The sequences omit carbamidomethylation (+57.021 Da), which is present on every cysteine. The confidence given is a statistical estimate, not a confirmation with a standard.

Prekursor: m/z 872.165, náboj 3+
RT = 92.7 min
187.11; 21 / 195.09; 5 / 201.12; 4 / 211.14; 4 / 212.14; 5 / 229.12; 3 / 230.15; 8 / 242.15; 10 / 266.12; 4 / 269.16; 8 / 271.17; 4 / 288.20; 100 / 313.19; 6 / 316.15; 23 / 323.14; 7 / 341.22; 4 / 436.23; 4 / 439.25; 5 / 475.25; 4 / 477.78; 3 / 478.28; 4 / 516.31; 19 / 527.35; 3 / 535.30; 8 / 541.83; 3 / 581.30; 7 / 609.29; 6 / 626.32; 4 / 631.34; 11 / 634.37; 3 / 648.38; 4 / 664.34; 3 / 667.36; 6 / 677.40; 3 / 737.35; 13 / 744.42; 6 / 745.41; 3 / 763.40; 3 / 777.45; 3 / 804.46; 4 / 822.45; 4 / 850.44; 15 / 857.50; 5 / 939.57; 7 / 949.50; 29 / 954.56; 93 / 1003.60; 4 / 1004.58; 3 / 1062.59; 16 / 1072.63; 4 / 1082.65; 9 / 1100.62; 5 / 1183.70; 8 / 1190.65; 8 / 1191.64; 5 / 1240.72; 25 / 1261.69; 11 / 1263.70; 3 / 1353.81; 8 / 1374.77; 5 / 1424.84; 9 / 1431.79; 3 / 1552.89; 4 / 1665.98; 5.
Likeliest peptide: SVEVGHQLVLQALGTKPLLDLDLR (near certain)
PTMs: none | Elemental formula: C117H200N32O35 | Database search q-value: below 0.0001 | Protein match: Nicotinate-nucleotide--dimethylbenzimidazole phosphoribosyltransferase (cobT, A0A0K2GBR3) | Position in protein: 292-315 | Organism: Nitrospira moscoviensis | Observed mass: 2613.473 Da | Order not fixed by the main ion series: S1-V2, V4-H6, L21-D22, L23-R24
Ion assignments:
187.11; 21 b2 / 195.09; 5 internal GH / 201.12; 4 internal VE-28 / 211.14; 4 internal PL / 212.14; 5 internal TK-18 / 229.12; 3 internal VE / 230.15; 8 internal TK / 242.15; 10 internal QL / 266.12; 4 internal HQ / 269.16; 8 none / 271.17; 4 y2-17 / 288.20; 100 y2 / 313.19; 6 internal LQA / 316.15; 23 b3 / 323.14; 7 internal GHQ / 341.22; 4 internal QLV / 436.23; 4 internal GHQL / 439.25; 5 internal PLLD / 475.25; 4 b9^2 / 477.78; 3 y8^2 / 478.28; 4 y8^2 M+1 / 516.31; 19 y4 / 527.35; 3 none / 535.30; 8 none / 541.83; 3 y9^2 / 581.30; 7 a6 / 609.29; 6 b6 / 626.32; 4 none / 631.34; 11 y5 / 634.37; 3 none / 648.38; 4 none / 664.34; 3 none / 667.36; 6 internal PLLDLD / 677.40; 3 y12^2 / 737.35; 13 b7 / 744.42; 6 y6 / 745.41; 3 none / 763.40; 3 none / 777.45; 3 none / 804.46; 4 none / 822.45; 4 b16-17^2 / 850.44; 15 b8 / 857.50; 5 y7 / 939.57; 7 y17^2 / 949.50; 29 b9 / 954.56; 93 y8 / 1003.60; 4 y18^2 / 1004.58; 3 none / 1062.59; 16 b10 / 1072.63; 4 none / 1082.65; 9 y9 / 1100.62; 5 none / 1183.70; 8 y10 / 1190.65; 8 b11 / 1191.64; 5 none / 1240.72; 25 y11 / 1261.69; 11 b12 / 1263.70; 3 none / 1353.81; 8 y12 / 1374.77; 5 b13 / 1424.84; 9 y13 / 1431.79; 3 b14 / 1552.89; 4 y14 / 1665.98; 5 y15.

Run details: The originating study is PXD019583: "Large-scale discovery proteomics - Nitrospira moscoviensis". Sample source (organism): Nitrospira moscoviensis. The sample: run type: fraction series; strain: M-1; genome: NZ_CP011801.1; material: cells; medium: NOB mineral salts medium with nitrite; setting: membrane bioreactor, steady state; extract: soluble protein fraction, high pH reversed-phase fractionated; fraction: high pH fraction 8. The protease used was trypsin. Measured on Q Exactive.